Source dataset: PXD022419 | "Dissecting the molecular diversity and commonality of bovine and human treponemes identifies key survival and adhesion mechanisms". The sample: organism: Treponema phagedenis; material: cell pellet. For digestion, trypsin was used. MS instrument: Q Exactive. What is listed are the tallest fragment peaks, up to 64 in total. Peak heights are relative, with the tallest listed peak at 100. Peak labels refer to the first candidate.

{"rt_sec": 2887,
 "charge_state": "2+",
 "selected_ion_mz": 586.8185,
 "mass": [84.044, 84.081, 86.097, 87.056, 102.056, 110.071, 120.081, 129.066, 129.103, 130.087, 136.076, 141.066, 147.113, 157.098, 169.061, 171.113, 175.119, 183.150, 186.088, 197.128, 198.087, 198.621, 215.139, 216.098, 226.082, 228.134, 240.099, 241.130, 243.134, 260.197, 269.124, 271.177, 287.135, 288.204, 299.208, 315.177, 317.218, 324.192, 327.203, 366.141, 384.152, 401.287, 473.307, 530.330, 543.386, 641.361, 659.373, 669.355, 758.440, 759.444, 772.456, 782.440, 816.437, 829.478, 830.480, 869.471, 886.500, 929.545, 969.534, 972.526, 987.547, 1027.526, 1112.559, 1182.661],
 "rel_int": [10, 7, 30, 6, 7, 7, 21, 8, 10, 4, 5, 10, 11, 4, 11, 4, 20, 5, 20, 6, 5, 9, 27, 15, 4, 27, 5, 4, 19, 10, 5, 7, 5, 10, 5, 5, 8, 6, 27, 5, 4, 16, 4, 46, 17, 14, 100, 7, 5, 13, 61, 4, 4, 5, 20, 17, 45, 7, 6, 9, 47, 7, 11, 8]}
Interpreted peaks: 84.044 (imm. E-18); 86.097 (imm. L/I); 87.056 (imm. N); 102.056 (imm. E); 169.061 (b2-17); 175.119 (y1); 186.088 (b2); 198.087 (internal-NT-18); 216.098 (internal-NT); 228.134 (internal-NI); 269.124 (b3-18); 271.177 (y2-17); 287.135 (b3); 288.204 (y2); 384.152 (b4-17); 401.287 (y3); 530.330 (y4); 641.361 (y5-18); 659.373 (y5); 772.456 (y6); 869.471 (y7-17); 886.500 (y7); 969.534 (y8-18); 987.547 (y8)
Assignment: ANTNIEEILR
Confidence in the match: almost certain, 99%
Alternative assignments: none close
Modified residues: none
Chemical formula: C49H85N15O18
Mass error: +2.3 ppm
Explained intensity: 60%
Protein: 3'-5' exonuclease (dnaQ, A0A0B7GYG6)
Residues: 193-202
Neutral mass: 1171.622 Da
Order taken from the database: A1-N2
Looks chimeric with: ELVAGDIGVAVK, charge 2, m/z 585.84; its peaks: 147.113 (y1); 243.134 (b2); 317.218 (y3); 473.307 (y5); 758.440 (y8); 829.478 (y9)